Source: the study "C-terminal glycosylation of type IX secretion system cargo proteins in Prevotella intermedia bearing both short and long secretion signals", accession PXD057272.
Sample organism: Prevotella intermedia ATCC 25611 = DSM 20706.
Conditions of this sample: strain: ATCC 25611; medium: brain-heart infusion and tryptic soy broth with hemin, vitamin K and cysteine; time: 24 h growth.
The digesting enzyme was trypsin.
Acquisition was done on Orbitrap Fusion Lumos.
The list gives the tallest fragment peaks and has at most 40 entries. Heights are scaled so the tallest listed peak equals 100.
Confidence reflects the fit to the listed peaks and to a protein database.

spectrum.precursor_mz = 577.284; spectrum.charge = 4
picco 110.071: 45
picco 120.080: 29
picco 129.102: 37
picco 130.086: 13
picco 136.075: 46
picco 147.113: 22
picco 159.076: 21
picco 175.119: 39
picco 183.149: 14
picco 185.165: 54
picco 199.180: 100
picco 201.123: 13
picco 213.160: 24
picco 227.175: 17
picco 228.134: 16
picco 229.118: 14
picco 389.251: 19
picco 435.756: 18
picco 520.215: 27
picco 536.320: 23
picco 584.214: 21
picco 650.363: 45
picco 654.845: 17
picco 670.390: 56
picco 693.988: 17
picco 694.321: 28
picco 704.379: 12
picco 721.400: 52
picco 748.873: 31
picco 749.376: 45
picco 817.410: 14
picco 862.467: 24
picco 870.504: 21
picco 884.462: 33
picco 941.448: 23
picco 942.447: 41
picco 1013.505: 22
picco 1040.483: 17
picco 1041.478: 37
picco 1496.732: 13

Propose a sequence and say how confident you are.
LIDAMEHPEKEEYANFTIR (almost certain, 99%)

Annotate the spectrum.
199.180 a2 | 721.400 y6 | 136.075 imm(Y) | 650.363 y5 | 749.376 y12 2+ iso1 | 110.071 imm(H) | 175.119 y1 | 884.462 y7 | 748.873 y12 2+ | 120.080 imm(F) | 694.321 y17 3+ iso1 | 536.320 y4 | 1013.505 y8 | 389.251 y3 | 693.988 y17 3+ | 1040.483 y17 2+ | 227.175 b2 | 817.410 y13 2+ | 229.118 int ID | 201.123 int ID-CO | 1496.732 y12 | 704.379 y6-NH3

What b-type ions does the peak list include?
b2.

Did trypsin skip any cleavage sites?
missed=1; after K10.

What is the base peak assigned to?
m/z 199.180 is assigned as a2, that is, the first 2 residues (LI), charge 1+, minus CO.

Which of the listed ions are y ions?
y1, y3, y4, y5, y6, y7, y8, y12, y13 and y17.